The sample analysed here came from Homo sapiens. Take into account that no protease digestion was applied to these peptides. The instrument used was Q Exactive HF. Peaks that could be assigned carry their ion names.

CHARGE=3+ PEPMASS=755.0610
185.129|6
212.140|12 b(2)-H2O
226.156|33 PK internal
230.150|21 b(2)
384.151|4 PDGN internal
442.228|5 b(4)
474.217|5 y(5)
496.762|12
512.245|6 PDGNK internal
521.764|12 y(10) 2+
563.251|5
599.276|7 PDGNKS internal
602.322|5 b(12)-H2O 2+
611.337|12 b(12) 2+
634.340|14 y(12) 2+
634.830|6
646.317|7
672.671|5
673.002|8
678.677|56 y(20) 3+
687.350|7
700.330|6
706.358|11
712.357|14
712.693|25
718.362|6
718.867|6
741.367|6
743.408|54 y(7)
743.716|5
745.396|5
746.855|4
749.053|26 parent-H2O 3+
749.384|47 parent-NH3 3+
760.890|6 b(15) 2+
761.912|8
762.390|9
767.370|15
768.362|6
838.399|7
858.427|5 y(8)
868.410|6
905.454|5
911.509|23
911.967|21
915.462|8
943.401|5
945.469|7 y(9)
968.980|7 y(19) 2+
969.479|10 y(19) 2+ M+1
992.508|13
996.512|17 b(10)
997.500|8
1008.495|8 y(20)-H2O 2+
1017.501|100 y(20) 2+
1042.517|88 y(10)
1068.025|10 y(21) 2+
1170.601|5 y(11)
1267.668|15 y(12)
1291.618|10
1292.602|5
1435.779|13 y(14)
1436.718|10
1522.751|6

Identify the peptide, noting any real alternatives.
KTPDGNKSPAPKPSDLRPGDVS
Confidence: almost certain